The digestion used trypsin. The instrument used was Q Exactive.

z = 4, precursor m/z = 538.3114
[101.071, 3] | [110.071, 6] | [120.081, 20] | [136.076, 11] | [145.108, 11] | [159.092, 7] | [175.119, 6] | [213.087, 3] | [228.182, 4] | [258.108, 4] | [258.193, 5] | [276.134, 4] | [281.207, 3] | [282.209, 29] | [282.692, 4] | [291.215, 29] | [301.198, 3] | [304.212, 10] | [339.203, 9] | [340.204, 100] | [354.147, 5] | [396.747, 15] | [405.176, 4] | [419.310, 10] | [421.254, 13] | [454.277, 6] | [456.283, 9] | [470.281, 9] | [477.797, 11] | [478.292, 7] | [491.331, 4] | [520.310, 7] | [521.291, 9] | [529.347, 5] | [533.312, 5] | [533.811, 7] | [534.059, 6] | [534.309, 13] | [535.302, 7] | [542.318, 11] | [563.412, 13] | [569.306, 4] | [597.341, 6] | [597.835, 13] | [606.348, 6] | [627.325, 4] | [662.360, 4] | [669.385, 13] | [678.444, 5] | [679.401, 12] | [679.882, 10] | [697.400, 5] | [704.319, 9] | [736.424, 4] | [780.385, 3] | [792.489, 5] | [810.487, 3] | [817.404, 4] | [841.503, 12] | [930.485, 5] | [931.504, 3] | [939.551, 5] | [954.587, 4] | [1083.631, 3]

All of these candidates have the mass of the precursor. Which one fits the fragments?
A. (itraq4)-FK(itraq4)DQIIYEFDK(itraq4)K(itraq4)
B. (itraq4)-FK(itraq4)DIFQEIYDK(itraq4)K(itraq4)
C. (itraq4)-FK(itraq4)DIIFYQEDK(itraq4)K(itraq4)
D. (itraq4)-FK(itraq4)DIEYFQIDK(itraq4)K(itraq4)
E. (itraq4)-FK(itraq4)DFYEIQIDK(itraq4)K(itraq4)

B
Per candidate, the matched b and y ions number 8 for A, 21 for B, 11 for C, 11 for D and 8 for E.

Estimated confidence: 99%
Matched peaks: 101.071: Imm-Q | 120.081: Imm-F | 136.076: Imm-Y | 145.108: tag ion | 258.108: int QE | 276.134: int FQ | 282.209: y2^2+ | 282.692: b2^2+ | 291.215: y1 | 340.204: b3^2+ | 396.747: b4^2+ | 405.176: int FQE | 421.254: y4^2+ | 470.281: b5^2+ | 477.797: y5^2+ | 533.312: y6-H2O^2+ | 533.811: precursor-H2O^4+ | 534.059: precursor-NH3^4+ | 534.309: b6^2+ | 542.318: y6^2+ | 563.412: y2 | 597.341: y7-H2O^2+ | 597.835: y7-NH3^2+ | 606.348: y7^2+ | 678.444: y3 | 679.401: b3 | 679.882: y8^2+ | 736.424: y9^2+ | 792.489: b4 | 841.503: y4 | 939.551: b5 | 954.587: y5 | 1083.631: y6